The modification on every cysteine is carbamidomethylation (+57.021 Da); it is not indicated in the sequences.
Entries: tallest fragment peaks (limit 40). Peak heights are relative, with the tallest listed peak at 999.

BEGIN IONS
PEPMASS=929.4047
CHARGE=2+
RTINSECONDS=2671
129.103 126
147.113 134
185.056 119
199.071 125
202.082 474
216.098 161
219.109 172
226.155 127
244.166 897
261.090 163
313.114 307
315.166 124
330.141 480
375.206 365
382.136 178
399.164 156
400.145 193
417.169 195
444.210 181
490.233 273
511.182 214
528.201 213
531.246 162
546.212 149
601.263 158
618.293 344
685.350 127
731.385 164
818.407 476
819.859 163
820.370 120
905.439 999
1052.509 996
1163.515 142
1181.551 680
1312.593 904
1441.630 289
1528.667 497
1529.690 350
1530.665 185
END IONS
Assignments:
147.113  y1
244.166  y2
375.206  y3
490.233  y4
618.293  y5
818.407  y7
905.439  y8
1052.509  y9
1181.551  y10
1312.593  y11
1441.630  y12
1528.667  y13
202.082  b2
330.141  b3
417.169  b4
546.212  b5
129.103  y1-H2O
226.155  y2-H2O
601.263  y5-NH3
819.859  y14-H2O 2+
185.056  b2-NH3
313.114  b3-NH3
399.164  b4-H2O
400.145  b4-NH3
528.201  b5-H2O
216.098  int(QS)
261.090  int(EM)
444.210  int(SLQD)
Candidate peptides:
1) SNQSEMEFSSLQDMPK	99%
Modifications: none | Monoisotopic mass: 1856.7921 Da | Error: +1.5 ppm | Share of listed intensity explained: 83% | Bonds covered: 13 of 15 | From protein: Cell cycle and apoptosis regulator protein 2 (CCAR2, Q8N163) | Residues: 678-693

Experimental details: This one is from Homo sapiens. Fragmentation technique: HCD.